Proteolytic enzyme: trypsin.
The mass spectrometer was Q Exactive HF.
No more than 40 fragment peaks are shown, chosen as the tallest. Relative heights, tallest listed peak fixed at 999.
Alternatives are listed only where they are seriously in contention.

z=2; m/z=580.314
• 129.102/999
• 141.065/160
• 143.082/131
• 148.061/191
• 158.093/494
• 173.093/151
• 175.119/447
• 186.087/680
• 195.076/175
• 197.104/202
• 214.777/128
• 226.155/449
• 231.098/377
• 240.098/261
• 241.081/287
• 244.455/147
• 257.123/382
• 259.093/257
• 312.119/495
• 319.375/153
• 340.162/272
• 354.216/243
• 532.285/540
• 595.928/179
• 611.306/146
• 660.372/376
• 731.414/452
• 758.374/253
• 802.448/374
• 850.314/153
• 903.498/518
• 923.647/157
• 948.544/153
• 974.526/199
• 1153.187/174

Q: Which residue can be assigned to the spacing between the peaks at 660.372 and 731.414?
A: The match is alanine (A): gap 71.042, residue mass 71.037.

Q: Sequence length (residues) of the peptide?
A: 12 amino acid residues.

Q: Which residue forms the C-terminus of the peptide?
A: The residue is arginine (R).

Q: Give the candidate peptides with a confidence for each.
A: NAATAAKGTAQR
Confidence in the match: 0.99

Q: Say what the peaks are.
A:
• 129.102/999 ?
• 141.065/160 ?
• 143.082/131 internal-AA
• 148.061/191 ?
• 158.093/494 a2
• 173.093/151 internal-AT
• 175.119/447 y1
• 186.087/680 b2
• 195.076/175 ?
• 197.104/202 ?
• 214.777/128 ?
• 226.155/449 ?
• 231.098/377 ?
• 240.098/261 b3-NH3
• 241.081/287 ?
• 244.455/147 ?
• 257.123/382 b3
• 259.093/257 ?
• 312.119/495 ?
• 319.375/153 ?
• 340.162/272 b4-H2O
• 354.216/243 ?
• 532.285/540 y5
• 595.928/179 ?
• 611.306/146 b7-NH3
• 660.372/376 y6
• 731.414/452 y7
• 758.374/253 ?
• 802.448/374 y8
• 850.314/153 ?
• 903.498/518 y9
• 923.647/157 ?
• 948.544/153 ?
• 974.526/199 y10
• 1153.187/174 ?

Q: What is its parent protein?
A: Large ribosomal subunit protein eL24-related N-terminal domain-containing protein (ALT_1128, A0AAN4PC37, Aspergillus lentulus), residues 555 to 566; the same sequence is also encoded elsewhere (other genes: 3).